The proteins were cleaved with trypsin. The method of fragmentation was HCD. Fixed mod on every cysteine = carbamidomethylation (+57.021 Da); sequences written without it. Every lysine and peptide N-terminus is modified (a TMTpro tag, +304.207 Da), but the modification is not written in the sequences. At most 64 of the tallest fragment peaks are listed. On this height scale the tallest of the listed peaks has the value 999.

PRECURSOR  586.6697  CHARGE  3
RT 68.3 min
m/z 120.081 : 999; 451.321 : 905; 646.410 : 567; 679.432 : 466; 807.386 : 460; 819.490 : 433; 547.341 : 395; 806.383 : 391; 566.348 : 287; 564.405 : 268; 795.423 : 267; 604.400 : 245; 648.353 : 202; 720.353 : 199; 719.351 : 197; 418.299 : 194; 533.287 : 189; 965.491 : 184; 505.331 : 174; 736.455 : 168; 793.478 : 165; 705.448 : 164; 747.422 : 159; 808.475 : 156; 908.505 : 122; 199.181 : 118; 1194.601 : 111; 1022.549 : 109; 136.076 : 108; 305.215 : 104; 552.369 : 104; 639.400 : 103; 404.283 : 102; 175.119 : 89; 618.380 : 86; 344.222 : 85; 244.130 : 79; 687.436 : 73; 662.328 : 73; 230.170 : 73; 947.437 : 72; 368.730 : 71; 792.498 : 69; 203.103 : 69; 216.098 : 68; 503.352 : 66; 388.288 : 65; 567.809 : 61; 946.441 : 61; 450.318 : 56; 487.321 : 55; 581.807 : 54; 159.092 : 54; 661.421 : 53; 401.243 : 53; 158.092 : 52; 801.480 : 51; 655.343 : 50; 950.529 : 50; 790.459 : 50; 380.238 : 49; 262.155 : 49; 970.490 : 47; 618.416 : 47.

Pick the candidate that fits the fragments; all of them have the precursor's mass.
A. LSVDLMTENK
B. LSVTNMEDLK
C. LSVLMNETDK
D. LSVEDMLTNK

Answer: B
Matches (b and y ions) = 4 for A, 11 for B, 5 for C and 4 for D.

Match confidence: 99%
Annotated peaks:
whole tag 305.215
b1 418.299
y1 451.321
b2-H2O 487.321
b2 505.331
y2 564.405
b3 604.400
y3-H2O 661.421
y3 679.432
b4-H2O 687.436
b4 705.448
y4-H2O 790.459
b5-H2O 801.480
y4 808.475
b5 819.490
b6 950.529
b8 1194.601